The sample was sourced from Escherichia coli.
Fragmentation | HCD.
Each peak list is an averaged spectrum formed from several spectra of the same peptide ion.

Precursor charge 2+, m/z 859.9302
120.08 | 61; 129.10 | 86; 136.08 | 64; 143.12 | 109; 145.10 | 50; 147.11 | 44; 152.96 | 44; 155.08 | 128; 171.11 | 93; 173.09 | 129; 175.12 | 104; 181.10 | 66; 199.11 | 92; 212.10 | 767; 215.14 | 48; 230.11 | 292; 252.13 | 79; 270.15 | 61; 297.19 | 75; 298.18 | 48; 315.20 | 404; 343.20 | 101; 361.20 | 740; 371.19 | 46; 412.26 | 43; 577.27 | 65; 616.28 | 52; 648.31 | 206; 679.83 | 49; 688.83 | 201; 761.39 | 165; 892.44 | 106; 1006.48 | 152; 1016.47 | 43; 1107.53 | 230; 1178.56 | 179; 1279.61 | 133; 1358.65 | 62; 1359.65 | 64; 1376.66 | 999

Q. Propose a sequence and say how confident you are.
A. ATGLPTATNMIATDWR
Estimated probability: 99%

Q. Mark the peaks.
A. 143.12 int GL-CO; 145.10 a2; 155.08 b2-H2O; 171.11 int GL; 173.09 b2; 175.12 y1; 181.10 int PT-H2O; 199.11 int PT; 212.10 b3-H2O; 230.11 b3; 252.13 int PTA-H2O; 270.15 int PTA; 315.20 a4; 343.20 b4; 361.20 y2; 371.19 int PTAT; 577.27 y4; 616.28 int PTATNM; 648.31 y5; 679.83 y12-H2O++; 688.83 y12++; 761.39 y6; 892.44 y7; 1006.48 y8; 1107.53 y9; 1178.56 y10; 1279.61 y11; 1359.65 y12-NH3; 1376.66 y12

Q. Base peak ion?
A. The annotation at m/z 1376.66 is y12, which stands for the last 12 residues (PTATNMIATDWR), charge 1+.

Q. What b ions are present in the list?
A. b2, b3 and b4.